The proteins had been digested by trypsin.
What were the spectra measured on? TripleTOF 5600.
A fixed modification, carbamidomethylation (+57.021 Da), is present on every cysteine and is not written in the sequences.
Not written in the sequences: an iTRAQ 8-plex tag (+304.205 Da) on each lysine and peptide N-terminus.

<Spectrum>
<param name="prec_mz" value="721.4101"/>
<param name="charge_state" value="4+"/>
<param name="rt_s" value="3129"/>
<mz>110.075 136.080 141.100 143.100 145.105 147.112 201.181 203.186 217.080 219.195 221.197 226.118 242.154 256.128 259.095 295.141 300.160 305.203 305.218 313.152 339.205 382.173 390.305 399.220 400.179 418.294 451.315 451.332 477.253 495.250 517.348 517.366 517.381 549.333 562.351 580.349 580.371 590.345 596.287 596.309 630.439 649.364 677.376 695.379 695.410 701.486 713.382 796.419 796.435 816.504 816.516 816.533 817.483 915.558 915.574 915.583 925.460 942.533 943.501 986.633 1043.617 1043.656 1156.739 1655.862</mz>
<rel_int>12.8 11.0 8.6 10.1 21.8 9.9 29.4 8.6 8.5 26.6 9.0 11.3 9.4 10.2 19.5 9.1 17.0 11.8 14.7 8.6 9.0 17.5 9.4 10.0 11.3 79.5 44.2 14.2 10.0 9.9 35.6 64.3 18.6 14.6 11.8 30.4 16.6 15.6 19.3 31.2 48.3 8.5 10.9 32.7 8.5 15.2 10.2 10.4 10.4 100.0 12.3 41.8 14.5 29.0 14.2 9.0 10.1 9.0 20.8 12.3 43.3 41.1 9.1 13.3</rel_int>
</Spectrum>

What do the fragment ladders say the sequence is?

For precursor m/z 721.4101 and charge 4+: neutral mass 2881.611 Da.

The y ladder begins at 19.018 (water plus a proton) and is read from the C-terminus:
y1 451.315: +432.297 = K(+304.21)
y2 580.371: +129.056 = E
y3 695.379: +115.008 = maybe D
y4 796.435: +101.056 = T
y5 943.501: +147.066 = F
y 1655.862: +712.361 = a gap, left open
Delta (MH+ - last y): 1226.76 = a gap, left open

Reading the b ions from the N-terminus, with a proton (1.007) as the start:
b1 418.294: +417.287 = L/I with the terminal +304.21
b2 517.366: +99.072 = V
b3 630.439: +113.073 = L/I
b4 701.486: +71.047 = A
b5 816.516: +115.030 = D
b6 915.583: +99.067 = V
b7 986.633: +71.050 = A
b8 1043.656: +57.023 = G
b9 1156.739: +113.083 = L/I

Between the cleavages of b 1156.739 and y 1655.862, by the precursor mass: 71.02 = A

What the steps support is LVLADVAGLA[712.361 Da]FT[115.008 Da]EK; they leave the rest open. L stands for leucine or isoleucine, which have the same mass.

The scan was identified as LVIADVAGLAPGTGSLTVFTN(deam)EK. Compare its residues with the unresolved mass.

712.361: PGTGSLTV, 712.376 by calculation
115.008: N(deam), 115.027 by calculation
Calculated mass 2881.626 Da; observed 2881.611 Da.

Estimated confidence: 0.98
Explained peaks: 451.32 [y1], 580.37 [y2], 695.38 [y3], 796.44 [y4], 943.50 [y5], 1655.86 [y13], 418.29 [b1], 517.37 [b2], 630.44 [b3], 701.49 [b4], 816.52 [b5], 915.58 [b6], 986.63 [b7], 1043.66 [b8], 1156.74 [b9], 562.35 [y2-H2O], 677.38 [y3-H2O], 390.31 [a1], 226.12 [internal APG], 256.13 [internal PGT], 313.15 [internal PGTG], 339.21 [internal GLAP], 400.18 [internal PGTGS]